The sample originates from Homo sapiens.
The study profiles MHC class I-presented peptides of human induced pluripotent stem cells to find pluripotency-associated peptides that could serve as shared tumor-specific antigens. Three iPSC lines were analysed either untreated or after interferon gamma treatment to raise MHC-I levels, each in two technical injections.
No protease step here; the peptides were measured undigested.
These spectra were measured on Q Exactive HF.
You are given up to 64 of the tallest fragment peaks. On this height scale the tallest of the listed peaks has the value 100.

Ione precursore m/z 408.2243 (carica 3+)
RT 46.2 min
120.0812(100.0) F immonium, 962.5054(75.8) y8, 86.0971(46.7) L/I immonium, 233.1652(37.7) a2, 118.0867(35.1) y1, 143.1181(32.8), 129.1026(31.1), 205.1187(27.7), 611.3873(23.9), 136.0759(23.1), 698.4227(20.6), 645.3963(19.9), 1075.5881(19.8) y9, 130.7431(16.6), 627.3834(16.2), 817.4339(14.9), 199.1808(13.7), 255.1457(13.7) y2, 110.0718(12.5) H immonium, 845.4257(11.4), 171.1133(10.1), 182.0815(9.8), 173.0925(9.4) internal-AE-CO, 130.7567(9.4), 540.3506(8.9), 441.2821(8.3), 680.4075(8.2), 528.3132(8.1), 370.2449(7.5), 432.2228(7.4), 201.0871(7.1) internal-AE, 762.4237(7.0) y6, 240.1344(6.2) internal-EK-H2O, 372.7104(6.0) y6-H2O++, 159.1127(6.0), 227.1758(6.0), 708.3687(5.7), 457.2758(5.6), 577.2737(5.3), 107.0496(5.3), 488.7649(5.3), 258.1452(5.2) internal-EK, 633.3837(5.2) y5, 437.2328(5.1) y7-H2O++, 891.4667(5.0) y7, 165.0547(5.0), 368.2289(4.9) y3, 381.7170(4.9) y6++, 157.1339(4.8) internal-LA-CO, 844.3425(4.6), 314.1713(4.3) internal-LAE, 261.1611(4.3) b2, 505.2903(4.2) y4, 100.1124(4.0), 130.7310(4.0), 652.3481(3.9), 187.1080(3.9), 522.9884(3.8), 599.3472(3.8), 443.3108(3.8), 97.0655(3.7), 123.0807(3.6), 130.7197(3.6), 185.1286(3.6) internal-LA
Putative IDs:
1) FLAEEKHLHV (0.99)
PTMs: none; Elemental formula: C57H87N15O15; Monoisotopic mass: 1221.6506 Da; Mass error: +0.4 ppm; Protein: Retinol dehydrogenase 11 (RDH11, Q8TC12); Protein's organism: Homo sapiens; Measured neutral mass: 1221.651 Da; Order taken from the database: none